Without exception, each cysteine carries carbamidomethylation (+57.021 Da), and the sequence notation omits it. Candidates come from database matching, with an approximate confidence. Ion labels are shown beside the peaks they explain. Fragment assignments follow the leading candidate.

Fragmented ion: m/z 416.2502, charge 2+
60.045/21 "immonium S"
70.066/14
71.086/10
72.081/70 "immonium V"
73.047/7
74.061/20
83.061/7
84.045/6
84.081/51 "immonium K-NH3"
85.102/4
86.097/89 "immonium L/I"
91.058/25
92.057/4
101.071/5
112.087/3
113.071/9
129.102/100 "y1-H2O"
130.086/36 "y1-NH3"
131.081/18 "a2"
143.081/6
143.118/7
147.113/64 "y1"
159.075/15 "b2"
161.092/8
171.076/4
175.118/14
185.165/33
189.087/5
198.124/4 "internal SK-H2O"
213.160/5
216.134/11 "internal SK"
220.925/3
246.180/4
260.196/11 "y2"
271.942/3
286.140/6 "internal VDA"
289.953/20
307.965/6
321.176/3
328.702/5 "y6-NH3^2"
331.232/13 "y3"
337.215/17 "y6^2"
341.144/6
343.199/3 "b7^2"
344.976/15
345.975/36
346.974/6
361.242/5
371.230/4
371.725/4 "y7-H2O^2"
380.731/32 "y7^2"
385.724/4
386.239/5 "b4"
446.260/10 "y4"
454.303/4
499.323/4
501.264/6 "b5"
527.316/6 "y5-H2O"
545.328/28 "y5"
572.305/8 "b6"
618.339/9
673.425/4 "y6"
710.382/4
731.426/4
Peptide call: ASKVDAIK (secure, 99%)
Modified residues: none
Theoretical neutral mass: 830.4862 Da
Error: -0.4 ppm
Cleavages seen: 7 of 7
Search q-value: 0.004
Precursor neutral mass: 830.486 Da
Peptide ends: one end was not made by the enzyme
Order not shown by the fragments: none

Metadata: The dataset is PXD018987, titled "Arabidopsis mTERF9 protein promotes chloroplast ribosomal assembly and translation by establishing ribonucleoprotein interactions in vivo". Species: Arabidopsis thaliana. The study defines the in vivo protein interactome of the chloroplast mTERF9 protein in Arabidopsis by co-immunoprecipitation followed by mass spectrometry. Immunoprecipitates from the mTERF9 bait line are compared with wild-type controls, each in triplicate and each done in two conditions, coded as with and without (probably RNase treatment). The sample was digested using trypsin. Measured on Q Exactive.